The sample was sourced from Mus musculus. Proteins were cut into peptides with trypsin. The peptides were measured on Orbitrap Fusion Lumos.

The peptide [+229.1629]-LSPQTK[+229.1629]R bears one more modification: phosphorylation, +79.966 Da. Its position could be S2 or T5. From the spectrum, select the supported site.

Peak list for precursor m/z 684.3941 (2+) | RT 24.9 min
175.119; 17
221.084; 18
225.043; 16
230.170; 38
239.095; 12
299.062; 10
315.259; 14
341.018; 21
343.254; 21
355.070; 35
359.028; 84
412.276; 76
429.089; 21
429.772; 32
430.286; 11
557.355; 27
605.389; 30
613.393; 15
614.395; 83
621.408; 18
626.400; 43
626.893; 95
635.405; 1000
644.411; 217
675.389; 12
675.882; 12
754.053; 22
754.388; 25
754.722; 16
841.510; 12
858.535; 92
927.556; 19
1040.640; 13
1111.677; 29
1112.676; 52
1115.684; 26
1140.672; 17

The ions y5++ at 429.772 and y5 at 858.535 fit S2 and not T5. S2 carries the modification: [+229.1629]-LS[+79.9663]PQTK[+229.1629]R.

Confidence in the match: 95%
Labelled peaks: 175.119 -> y1, 230.170 -> intact tag, 315.259 -> a1, 343.254 -> b1, 412.276 -> b2-H3PO4, 429.772 -> y5++, 635.405 -> parent-H3PO4++, 675.389 -> parent-H2O++, 675.882 -> parent-NH3++, 841.510 -> y5-NH3, 858.535 -> y5, 927.556 -> y6-H3PO4